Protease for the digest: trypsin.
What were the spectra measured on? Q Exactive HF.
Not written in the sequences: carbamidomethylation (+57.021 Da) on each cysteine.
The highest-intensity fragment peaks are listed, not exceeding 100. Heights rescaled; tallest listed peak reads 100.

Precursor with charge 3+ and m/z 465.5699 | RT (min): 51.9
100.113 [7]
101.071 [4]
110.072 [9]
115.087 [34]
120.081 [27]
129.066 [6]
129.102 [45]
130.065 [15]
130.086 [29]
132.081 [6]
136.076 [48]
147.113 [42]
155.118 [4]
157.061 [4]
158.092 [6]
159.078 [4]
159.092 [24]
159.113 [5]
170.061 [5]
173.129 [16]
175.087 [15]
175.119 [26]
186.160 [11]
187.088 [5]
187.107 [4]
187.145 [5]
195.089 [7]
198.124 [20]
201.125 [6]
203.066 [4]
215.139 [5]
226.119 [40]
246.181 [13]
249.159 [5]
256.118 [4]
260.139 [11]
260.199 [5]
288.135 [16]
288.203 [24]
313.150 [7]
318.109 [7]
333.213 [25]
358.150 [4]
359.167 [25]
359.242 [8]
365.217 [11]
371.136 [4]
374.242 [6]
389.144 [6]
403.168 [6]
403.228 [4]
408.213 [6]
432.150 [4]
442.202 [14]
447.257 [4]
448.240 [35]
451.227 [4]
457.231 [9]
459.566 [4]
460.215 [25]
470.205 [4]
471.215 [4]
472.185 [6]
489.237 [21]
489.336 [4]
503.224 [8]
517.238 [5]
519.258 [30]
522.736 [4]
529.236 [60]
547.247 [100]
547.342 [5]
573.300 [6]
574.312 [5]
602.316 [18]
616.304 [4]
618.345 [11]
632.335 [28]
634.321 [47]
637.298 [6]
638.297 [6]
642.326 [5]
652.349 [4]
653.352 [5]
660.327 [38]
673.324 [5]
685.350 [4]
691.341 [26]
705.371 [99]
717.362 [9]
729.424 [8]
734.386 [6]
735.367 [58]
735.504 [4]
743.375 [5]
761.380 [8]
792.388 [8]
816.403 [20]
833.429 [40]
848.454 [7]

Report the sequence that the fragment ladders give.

The uncharged mass of the precursor at m/z 465.5699 (3+) is 1393.688 Da.

Take water plus a proton (19.018) as the start and read the y series from the C-terminus:
y1 147.113: +128.095 = K
y2 246.181: +99.068 = V
y3 333.213: +87.032 = S
y4 448.240: +115.027 = a mass that would fit D
y5 634.321: +186.081 = W
y6 735.367: +101.046 = T
y7 848.454: +113.087 = L/I
MH+ minus the last y ion: 546.24 = a gap that this step does not resolve

Stepping through the b ions from the N-terminus, beginning from a proton (1.007):
b ion 359.167: +358.160 = a gap that this step does not resolve
b ion 460.215: +101.048 = T
b ion 547.247: +87.032 = S
b ion 660.327: +113.080 = L/I
b ion 761.380: +101.053 = T

Together the steps give {358.160}TSLTW{115.027}SVK, with each open stretch written as its mass. Each L may be isoleucine.

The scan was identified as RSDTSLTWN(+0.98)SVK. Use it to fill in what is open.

358.160: RSD, 358.160 by calculation
115.027: N(+0.98), 115.027 by calculation
Peptide mass: 1393.684 Da (calculated).

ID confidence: firm
What each peak is:
m/z 147.11: y1
m/z 246.18: y2
m/z 333.21: y3
m/z 448.24: y4
m/z 634.32: y5
m/z 735.37: y6
m/z 848.45: y7
m/z 359.17: b3
m/z 460.22: b4
m/z 547.25: b5
m/z 660.33: b6
m/z 761.38: b7
m/z 129.10: y1-H2O
m/z 130.09: y1-NH3
m/z 616.30: y5-H2O
m/z 717.36: y6-H2O
m/z 442.20: b4-H2O
m/z 529.24: b5-H2O
m/z 642.33: b6-H2O
m/z 743.38: b7-H2O
m/z 522.74: b9-H2O++
m/z 632.34: a6
m/z 459.57: precursor-H2O+++
m/z 371.14: int. WN(+0.98)S-H2O
m/z 389.14: int. WN(+0.98)S
m/z 159.09: W immonium